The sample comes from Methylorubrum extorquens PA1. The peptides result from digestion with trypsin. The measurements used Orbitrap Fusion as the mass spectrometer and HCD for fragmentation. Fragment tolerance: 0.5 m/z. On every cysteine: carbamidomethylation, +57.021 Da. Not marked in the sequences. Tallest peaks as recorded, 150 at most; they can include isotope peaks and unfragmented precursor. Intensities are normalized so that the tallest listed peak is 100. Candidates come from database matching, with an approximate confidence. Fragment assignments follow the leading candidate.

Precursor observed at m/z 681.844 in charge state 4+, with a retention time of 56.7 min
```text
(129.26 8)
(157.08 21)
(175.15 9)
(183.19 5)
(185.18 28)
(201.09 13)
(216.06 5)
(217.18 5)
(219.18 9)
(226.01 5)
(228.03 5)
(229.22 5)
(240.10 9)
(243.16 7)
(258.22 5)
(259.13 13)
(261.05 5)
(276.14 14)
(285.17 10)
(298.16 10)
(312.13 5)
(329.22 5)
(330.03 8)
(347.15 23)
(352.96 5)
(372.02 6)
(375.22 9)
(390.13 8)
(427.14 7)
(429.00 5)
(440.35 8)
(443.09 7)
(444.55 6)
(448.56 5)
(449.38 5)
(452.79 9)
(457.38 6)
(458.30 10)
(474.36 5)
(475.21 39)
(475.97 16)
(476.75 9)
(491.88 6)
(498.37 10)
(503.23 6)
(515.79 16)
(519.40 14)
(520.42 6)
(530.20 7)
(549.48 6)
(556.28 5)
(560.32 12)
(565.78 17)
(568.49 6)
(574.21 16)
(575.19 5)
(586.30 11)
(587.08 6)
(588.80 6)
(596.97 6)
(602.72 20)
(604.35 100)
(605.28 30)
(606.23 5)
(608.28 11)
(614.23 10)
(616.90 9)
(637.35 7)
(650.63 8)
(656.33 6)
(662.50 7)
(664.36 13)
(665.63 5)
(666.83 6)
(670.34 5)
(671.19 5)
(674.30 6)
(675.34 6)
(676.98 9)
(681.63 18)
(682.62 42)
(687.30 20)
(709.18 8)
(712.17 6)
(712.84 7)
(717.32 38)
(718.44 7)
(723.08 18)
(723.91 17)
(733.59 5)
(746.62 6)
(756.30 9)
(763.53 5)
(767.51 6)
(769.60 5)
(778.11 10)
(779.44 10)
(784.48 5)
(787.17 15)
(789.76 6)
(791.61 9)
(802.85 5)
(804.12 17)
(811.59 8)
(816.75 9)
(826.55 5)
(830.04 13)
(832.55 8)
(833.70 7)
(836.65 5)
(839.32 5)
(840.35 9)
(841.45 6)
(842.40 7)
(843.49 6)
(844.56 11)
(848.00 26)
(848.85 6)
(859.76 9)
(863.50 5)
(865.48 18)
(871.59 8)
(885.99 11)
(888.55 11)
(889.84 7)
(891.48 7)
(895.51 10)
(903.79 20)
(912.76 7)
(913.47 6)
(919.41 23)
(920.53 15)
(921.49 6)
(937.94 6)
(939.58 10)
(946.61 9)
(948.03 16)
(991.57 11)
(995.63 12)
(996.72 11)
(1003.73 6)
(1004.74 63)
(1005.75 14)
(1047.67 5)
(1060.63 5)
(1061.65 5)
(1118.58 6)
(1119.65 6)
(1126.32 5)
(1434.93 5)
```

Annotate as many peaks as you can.
y1 (175.15), y2 (276.14), y3 (347.15), y4 (475.21), y5 (604.35), y6 (717.32), y8 (919.41), y10 (1118.58), b2 (185.18), b4 (443.09), b5 (574.21), b6 (687.30), b8 (891.48), b15²⁺ (804.12), b19²⁺ (1004.74), y2-NH3 (259.13), y5-H2O (586.30), b19-H2O²⁺ (995.63), a2 or y1-H2O (157.08), b5 iso1 (575.19), y5 iso1 (605.28), y6 iso1 (718.44), y8 iso1 (920.53)

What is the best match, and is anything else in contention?
IAEEMIFGKDKVTSGAQSDIEQATR
Probability: 99%
Other candidates: nothing close

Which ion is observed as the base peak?
m/z 604.35 is y5: the last 5 residues (EQATR), charge 1+.